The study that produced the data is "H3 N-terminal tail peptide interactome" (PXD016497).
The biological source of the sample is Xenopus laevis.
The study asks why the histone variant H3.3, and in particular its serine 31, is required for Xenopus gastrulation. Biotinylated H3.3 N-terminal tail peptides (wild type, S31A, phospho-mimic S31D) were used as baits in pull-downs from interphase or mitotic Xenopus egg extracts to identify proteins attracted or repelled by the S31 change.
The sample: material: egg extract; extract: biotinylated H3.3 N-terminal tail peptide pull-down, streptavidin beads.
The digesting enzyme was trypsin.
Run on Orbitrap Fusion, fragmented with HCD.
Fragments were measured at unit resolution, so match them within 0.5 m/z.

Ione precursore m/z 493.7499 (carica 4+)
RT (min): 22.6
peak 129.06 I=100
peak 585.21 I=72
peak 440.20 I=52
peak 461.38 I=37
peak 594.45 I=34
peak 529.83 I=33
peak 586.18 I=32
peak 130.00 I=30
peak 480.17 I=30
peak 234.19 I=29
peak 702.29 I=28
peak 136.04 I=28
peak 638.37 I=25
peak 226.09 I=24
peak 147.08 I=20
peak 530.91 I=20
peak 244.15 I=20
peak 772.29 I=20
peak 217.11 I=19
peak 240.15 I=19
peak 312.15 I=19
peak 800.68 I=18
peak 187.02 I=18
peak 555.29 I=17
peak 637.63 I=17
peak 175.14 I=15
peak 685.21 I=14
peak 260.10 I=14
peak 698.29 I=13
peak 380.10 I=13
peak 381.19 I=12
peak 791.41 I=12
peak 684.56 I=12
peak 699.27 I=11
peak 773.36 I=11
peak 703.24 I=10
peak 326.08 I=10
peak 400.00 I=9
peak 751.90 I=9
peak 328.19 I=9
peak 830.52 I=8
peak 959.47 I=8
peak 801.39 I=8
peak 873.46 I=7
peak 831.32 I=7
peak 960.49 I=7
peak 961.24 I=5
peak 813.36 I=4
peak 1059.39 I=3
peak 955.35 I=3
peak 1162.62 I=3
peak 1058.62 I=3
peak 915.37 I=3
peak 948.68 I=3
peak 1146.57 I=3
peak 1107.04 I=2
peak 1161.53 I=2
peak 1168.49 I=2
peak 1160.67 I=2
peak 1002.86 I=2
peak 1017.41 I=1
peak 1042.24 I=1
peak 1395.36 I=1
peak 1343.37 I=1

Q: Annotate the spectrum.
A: y1-H2O (129.06) | y1 (147.08) | b3 2+ (187.02) | a2 (217.11) | y3 (440.20) | y7 2+ (480.17) | y8 2+ (529.83) | y4 (555.29) | b5 (585.21) | b5 13C (586.18) | y9 2+ (594.45) | y10 2+ (637.63) | y5-NH3 or y11-H2O 2+ (685.21) | b6 (698.29) | y5 (702.29) | y5 13C (703.24) | y12 2+ (751.90) | y13-H2O 2+ (791.41) | y13 2+ (800.68) | y6-NH3 (813.36) | y6 (830.52) | y7 (959.47) | y8 (1058.62)

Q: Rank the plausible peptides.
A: [+42.0106]-SDKPDLSEVEKFDHRK
Conf.: almost certain

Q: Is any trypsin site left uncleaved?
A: It contains 2, located after K11 and R15.

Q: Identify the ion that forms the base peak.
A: The identity of the m/z 129.06 peak is y1-H2O: the last residue (K), charge 1+ after loss of water.

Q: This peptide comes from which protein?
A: Uncharacterized protein (XELAEV_18038530mg, A0A974H7I9), residues 2 to 17; the same sequence is also encoded elsewhere (other genes: 1).